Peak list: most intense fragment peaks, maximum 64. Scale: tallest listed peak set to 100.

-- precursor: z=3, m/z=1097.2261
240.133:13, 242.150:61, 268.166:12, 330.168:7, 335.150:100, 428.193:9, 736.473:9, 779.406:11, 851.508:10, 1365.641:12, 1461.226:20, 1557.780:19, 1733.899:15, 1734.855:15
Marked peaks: 335.150 = y2; 242.150 = b2; 736.473 = b7; 851.508 = b8; 268.166 = PAV internal; 330.168 = TVE internal
Rank 1: LQKPAVVDHDSVTVEDPNRVGLNAATLDC[Carbamidomethyl]R
Reliability: tentative

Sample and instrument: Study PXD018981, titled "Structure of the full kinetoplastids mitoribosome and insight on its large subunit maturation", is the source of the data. The study covers Leishmania tarentolae and Trypanosoma cruzi cruzi. Digestion was done with trypsin. Spectra were acquired on Q Exactive.